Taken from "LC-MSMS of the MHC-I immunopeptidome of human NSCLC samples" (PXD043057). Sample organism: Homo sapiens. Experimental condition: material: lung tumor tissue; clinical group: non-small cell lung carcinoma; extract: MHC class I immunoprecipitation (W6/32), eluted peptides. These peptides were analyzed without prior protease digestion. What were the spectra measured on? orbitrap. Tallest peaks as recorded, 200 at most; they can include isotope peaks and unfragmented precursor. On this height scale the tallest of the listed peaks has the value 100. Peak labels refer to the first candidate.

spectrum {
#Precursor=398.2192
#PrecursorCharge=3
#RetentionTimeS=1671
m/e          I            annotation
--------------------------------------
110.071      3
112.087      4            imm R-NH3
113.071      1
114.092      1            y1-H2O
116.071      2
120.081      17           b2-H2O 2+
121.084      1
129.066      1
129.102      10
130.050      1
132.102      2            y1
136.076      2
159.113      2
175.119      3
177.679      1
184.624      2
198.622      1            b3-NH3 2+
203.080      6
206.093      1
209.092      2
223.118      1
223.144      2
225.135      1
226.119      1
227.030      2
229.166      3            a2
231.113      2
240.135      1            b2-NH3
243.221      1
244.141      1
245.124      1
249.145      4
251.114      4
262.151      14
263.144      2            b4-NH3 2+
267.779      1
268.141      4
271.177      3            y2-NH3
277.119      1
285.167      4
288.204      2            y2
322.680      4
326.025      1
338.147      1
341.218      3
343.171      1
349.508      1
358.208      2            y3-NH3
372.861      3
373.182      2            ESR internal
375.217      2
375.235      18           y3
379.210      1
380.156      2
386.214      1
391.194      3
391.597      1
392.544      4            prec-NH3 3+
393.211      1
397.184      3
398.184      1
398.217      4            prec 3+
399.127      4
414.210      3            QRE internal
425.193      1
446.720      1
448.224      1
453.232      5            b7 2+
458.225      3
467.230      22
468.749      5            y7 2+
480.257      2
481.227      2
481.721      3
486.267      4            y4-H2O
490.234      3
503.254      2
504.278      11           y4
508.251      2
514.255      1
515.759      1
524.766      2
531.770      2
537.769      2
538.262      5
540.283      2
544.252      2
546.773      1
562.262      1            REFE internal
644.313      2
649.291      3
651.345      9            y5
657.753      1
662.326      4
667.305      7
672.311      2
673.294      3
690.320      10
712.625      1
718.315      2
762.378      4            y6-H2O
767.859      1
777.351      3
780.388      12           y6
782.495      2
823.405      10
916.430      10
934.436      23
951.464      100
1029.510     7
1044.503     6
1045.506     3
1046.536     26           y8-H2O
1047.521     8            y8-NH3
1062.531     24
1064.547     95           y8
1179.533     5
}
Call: KQREFESRL
Match confidence: secure, 99%
Formula: C51H85N17O16
Theoretical neutral mass: 1191.6360 Da
Error: -0.2 ppm
Matched intensity: 38%
Bonds covered: 8 of 8
Measured neutral mass: 1191.636 Da
Order not shown by the fragments: none